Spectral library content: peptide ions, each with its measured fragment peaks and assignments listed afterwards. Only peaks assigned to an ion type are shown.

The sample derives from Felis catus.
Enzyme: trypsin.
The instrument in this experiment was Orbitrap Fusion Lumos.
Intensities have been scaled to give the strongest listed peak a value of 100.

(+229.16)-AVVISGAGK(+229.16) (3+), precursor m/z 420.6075
117.0655 2 internal-SG-CO
145.0604 6 internal-SG
216.0976 1 internal-SGA
217.1517 1 y2(2+)
230.1697 21 whole tag
273.2118 6 a1
301.2067 27 b1
372.2800 8 a2
376.2750 19 y1
400.2748 56 b2
433.2962 100 y2
471.3480 10 a3
499.3430 81 b3
504.3332 13 y3
544.3276 7 y4-NH3
561.3538 18 y4
584.4321 2 a4
612.4264 15 b4
630.3756 2 y5-H2O
648.3856 20 y5
681.4476 2 b5-H2O
699.4578 5 b5
738.4680 3 b6-H2O
756.4790 5 b6
ID confidence: high, 99%